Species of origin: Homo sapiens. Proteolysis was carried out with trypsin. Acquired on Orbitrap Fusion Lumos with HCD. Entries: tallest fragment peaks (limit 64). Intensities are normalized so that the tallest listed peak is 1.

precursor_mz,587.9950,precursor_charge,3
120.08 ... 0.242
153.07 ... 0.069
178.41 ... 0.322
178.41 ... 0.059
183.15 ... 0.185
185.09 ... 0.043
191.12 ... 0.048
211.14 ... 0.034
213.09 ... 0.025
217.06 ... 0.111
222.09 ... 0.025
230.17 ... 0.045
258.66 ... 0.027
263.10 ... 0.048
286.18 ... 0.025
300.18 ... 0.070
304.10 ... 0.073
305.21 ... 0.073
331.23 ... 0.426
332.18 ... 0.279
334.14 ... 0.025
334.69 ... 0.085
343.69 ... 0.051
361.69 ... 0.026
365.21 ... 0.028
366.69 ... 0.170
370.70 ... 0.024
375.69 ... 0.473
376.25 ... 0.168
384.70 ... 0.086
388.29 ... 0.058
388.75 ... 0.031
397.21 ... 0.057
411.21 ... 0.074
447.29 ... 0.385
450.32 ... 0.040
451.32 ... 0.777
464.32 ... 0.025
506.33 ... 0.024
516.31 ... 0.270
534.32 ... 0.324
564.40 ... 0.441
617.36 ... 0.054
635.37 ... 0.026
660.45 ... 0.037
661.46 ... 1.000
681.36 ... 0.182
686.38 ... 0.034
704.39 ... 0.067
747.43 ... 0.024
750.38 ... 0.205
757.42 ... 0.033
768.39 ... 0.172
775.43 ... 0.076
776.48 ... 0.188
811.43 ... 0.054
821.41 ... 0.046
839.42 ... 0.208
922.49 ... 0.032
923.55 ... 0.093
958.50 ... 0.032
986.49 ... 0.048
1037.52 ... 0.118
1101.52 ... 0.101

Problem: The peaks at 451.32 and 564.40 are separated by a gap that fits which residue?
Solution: Measured gap 113.08 versus residue mass 113.08: a match to leucine or isoleucine (L/I).

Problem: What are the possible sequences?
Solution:
1. [TMTpro]-AASM[Oxidation]SAFDPLK[TMTpro]	0.99

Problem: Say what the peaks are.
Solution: Imm-F (120.08); PL-CO internal (183.15); DP-CO internal (185.09); PL internal (211.14); DP internal (213.09); FD internal (263.10); tag ion (305.21); y3++ (331.23); AFD internal (334.14); b1+ (376.25); y4++ (388.75); b2+ (447.29); y1+ (451.32); a3+ (506.33); b3-H2O+ (516.31); b3+ (534.32); y2+ (564.40); b4-CH4SO+ (617.36); y3+ (661.46); b4+ (681.36); b5-CH4SO+ (704.39); b5-H2O+ (750.38); b5+ (768.39); b6-CH4SO+ (775.43); y4+ (776.48); a6+ (811.43); b6-H2O+ (821.41); b6+ (839.42); b7-CH4SO+ (922.49); y5+ (923.55); a7+ (958.50); b7+ (986.49); b8-CH4SO+ (1037.52); b8+ (1101.52)

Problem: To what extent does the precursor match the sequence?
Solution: Against the calculated m/z of 587.9949, the error is +0.2 ppm.

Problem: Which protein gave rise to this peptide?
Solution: Protein TFG (TFG, Q92734), residues 162 to 172.